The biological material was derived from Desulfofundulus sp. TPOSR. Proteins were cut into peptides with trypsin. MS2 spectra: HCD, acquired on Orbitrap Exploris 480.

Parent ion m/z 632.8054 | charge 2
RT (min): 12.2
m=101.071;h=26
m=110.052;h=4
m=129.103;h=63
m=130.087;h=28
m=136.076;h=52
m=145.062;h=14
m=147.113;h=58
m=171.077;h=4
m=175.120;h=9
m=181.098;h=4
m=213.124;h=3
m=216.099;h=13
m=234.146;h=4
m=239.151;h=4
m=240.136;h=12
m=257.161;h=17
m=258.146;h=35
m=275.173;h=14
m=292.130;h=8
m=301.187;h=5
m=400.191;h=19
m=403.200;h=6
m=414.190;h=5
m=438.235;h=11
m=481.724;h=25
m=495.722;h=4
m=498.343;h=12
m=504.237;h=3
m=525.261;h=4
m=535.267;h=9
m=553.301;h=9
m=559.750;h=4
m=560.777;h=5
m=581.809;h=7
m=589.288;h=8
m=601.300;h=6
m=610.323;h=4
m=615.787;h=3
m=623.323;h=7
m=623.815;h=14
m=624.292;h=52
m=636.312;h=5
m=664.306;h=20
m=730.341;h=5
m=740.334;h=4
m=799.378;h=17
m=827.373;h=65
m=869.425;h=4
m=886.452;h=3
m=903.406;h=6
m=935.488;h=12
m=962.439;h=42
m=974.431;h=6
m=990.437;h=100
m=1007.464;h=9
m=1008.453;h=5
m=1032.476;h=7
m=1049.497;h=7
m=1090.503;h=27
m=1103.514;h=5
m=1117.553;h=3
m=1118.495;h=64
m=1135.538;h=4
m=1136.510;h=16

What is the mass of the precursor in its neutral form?
Multiplying (m/z − 1.00728) by 2 gives a neutral mass of 1263.596 Da.

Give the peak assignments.
101.071 (imm Q), 129.103 (y1-H2O), 130.087 (y1-NH3), 136.076 (imm Y), 145.062 (b2), 147.113 (y1), 216.099 (b3), 257.161 (y2-H2O), 258.146 (y2-NH3), 275.173 (y2), 292.130 (internal YQ), 414.190 (b7++), 438.235 (y3), 495.722 (b8++), 525.261 (y7++), 535.267 (b5), 559.750 (b9++), 560.777 (y8++), 589.288 (y9++), 601.300 (y4), 624.292 (p-NH3++), 636.312 (a6), 664.306 (b6), 730.341 (y5), 799.378 (a7), 827.373 (b7), 869.425 (y6-NH3), 886.452 (y6), 962.439 (a8), 990.437 (b8), 1032.476 (y7-NH3), 1090.503 (a9), 1103.514 (y8-NH3), 1118.495 (b9)

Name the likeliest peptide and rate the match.
SGAYREYYQK (99%)

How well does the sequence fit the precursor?
The calculated value is m/z 632.8015, and the resulting error is +6.2 ppm.

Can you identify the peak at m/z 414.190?
m/z 414.190 corresponds to b7++, i.e. the first 7 residues (SGAYREY), charge 2+.